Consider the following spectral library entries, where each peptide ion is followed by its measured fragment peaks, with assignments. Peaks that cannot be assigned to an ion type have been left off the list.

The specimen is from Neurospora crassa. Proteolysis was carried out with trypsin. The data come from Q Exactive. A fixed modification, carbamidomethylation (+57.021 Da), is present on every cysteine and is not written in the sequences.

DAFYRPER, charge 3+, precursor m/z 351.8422
120.081|100% = F immonium
159.076|59% = a2
175.119|49% = y1
360.693|47% = y5++
434.227|41% = y6++
136.076|36% = Y immonium
401.214|33% = y3
703.352|13% = y5-NH3
187.071|11% = b2
112.087|11% = R-NH3 immonium
158.092|8% = y1-NH3
279.162|8% = y4++
540.290|8% = y4-NH3
384.185|7% = y3-NH3
320.172|6% = YR internal
102.055|6% = E immonium
467.238|5% = FYR internal
546.266|5% = YRPE internal
469.743|5% = y7++
425.714|4% = y6-NH3++
227.102|4% = PE internal
199.107|4% = PE-CO internal
Reliability: 99%

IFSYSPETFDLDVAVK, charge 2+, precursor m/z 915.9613
233.165|100% = a2
120.081|83% = F immonium
261.160|61% = b2
330.181|43% = b3-H2O
1233.635|39% = y11
136.076|36% = Y immonium
223.107|33% = SY-CO internal
348.191|32% = b3
251.102|32% = SY internal
235.107|26% = FS internal
590.244|25% = PETFD internal
227.102|21% = PE internal
416.286|21% = y4
1007.543|20% = y9
320.123|20% = SYS-H2O internal
317.219|20% = y3
147.113|19% = y1
644.396|18% = y6
328.151|17% = PET internal
338.135|17% = SYS internal
759.423|16% = y7
246.181|15% = y2
531.315|14% = y5
906.498|14% = y8
129.102|13% = y1-H2O
1320.672|13% = y12
310.140|12% = PET-H2O internal
201.123|10% = DL-CO internal
199.107|9% = PE-CO internal
617.317|9% = y11++
485.201|8% = FSYS internal
286.139|8% = DVA internal
185.092|8% = SP internal
229.118|7% = DL internal
130.086|7% = y1-NH3
207.112|7% = FS-CO internal
314.135|6% = SPE internal
364.150|6% = TFD internal
344.144|5% = DLD internal
491.210|5% = FDLD internal
296.124|5% = SPE-H2O internal
Reliability: 99%